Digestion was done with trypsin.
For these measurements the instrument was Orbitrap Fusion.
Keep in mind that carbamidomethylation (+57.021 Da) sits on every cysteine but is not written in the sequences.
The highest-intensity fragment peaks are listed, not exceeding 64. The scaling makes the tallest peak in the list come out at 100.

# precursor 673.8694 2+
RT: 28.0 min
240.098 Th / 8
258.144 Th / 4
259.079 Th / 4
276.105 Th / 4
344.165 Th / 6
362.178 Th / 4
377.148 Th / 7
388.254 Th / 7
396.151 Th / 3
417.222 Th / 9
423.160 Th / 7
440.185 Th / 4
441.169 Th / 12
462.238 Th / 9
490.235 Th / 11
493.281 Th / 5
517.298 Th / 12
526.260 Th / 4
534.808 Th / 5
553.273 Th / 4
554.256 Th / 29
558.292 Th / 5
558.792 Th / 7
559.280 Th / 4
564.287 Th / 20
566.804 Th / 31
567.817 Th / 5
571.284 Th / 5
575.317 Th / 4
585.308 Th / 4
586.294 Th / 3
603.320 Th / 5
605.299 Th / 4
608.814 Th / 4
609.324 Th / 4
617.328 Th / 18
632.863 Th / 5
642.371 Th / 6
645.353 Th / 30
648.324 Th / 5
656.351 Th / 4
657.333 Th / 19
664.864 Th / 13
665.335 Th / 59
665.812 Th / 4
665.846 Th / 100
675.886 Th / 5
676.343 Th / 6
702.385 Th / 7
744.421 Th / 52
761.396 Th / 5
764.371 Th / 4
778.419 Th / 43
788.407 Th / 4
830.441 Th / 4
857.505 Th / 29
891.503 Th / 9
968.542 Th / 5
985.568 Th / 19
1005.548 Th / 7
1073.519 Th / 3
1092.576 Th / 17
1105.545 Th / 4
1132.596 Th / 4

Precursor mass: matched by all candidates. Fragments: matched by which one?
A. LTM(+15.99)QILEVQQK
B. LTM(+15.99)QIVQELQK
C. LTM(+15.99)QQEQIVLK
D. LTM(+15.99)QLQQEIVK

B: LTM(+15.99)QIVQELQK. Ion matches (b and y): 10 for A, 15 for B, 8 for C and 10 for D.

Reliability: 99%
Ion assignments:
m/z 258.144: y2-NH3
m/z 344.165: b3-H2O
m/z 362.178: b3
m/z 377.148: internal TM(+15.99)Q
m/z 388.254: y3
m/z 462.238: a4
m/z 490.235: b4
m/z 493.281: y8^2
m/z 517.298: y4
m/z 534.808: y9-CH4SO^2
m/z 558.292: y9-NH3^2
m/z 566.804: y9^2
m/z 575.317: a5
m/z 585.308: b5-H2O
m/z 586.294: b5-NH3
m/z 603.320: b5
m/z 608.814: y10-NH3^2
m/z 617.328: y10^2
m/z 645.353: y5
m/z 664.864: p-H2O^2
m/z 702.385: b6
m/z 744.421: y6
m/z 830.441: b7
m/z 857.505: y7
m/z 968.542: y8-NH3
m/z 985.568: y8
m/z 1132.596: y9